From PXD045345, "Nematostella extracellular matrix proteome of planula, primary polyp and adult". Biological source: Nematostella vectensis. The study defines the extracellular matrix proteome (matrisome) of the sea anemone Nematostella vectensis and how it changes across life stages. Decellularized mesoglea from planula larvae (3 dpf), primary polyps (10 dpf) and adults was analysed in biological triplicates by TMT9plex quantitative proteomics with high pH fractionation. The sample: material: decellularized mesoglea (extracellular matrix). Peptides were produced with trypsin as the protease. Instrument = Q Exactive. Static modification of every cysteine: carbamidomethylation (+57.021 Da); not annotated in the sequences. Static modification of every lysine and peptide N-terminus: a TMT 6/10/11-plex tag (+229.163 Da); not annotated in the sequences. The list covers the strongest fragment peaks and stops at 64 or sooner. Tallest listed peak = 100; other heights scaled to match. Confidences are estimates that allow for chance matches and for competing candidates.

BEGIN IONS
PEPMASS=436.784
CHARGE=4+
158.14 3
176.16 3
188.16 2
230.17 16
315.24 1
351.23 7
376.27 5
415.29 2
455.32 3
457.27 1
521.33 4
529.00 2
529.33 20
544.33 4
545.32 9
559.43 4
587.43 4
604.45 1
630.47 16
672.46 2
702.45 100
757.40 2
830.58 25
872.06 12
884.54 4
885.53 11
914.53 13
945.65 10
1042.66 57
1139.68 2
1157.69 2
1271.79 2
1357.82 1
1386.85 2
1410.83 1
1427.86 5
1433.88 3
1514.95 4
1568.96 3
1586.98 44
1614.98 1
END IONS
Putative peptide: KDPDKPK, probability 98%
Mods: only the fixed ones; Calculated monoisotopic mass: 1743.1066 Da; Intensity explained: 56%; Protein: HMG box domain-containing protein (NEMVEDRAFT_v1g185184, A7S3C7); Residues the ladder does not order: P3-D4
Peak labels: 230.17 tag ion, 376.27 y1, 455.32 y2-H2O, 559.43 a1, 587.43 b1, 702.45 b2, 830.58 y3, 914.53 b4, 1042.66 y5, 1139.68 y6-H2O, 1157.69 y6, 1271.79 b5